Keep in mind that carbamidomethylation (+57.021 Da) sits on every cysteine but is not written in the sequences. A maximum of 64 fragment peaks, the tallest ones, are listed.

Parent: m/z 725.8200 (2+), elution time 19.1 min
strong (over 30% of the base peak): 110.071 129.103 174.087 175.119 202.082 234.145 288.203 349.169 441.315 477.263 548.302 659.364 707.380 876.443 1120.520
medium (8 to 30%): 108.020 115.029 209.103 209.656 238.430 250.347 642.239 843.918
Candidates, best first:
  NSEDEAQEAKDSK (prob. 0.99)
Modifications: none | Molecular formula: C56H91N17O28 | Calculated monoisotopic mass: 1449.6219 Da | Precursor mass error: +2.4 ppm | Share of listed intensity explained: 48% | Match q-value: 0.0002 | Protein: NBAS subunit of NRZ tethering complex (NBAS, A2RRP1) | Species: Homo sapiens | Neutral mass: 1449.625 Da
Peak identities: 129.103 (y1-18) | 174.087 (a2) | 202.082 (b2) | 234.145 (y2) | 349.169 (y3) | 477.263 (y4) | 548.302 (y5) | 876.443 (y8) | 1120.520 (y10)

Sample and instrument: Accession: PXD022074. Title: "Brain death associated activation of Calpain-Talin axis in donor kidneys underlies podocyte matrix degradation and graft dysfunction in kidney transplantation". The sample was sourced from Homo sapiens. Sample conditions: run type: fraction series; material: kidney cortex biopsy, pooled; fraction: gel slice 04. Enzymatic digestion was performed using trypsin. The experiment used Q Exactive HF as its mass spectrometer.